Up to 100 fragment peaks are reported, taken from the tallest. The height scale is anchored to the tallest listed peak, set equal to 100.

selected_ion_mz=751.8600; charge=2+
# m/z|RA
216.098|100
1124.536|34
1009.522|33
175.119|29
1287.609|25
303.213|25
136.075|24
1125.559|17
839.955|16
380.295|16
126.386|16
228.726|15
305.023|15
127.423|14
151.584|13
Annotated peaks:
b2 216.098
y9 1124.536
y8 1009.522
y1 175.119
y10 1287.609
y2 303.213
Imm-Y 136.075
Sequences that fit:
  TNYDSFEETIKR - 0.90
Mods: none; Molecular formula: C65H99N17O24; Error: +0.4 ppm; Intensity explained: 69%; Backbone bonds with an ion: 5 of 11; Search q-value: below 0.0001; Protein match: Uncharacterized membrane protein YhaH (yhaH, O07516); Residues: 39-50; Neutral mass: 1501.705 Da; Order not shown by the fragments: T1-N2, S5-I10

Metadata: The sample under study is from Bacillus subtilis subsp. subtilis str. 168. Sample conditions: strain: 168. Digest: trypsin. The peptides were measured on Q Exactive.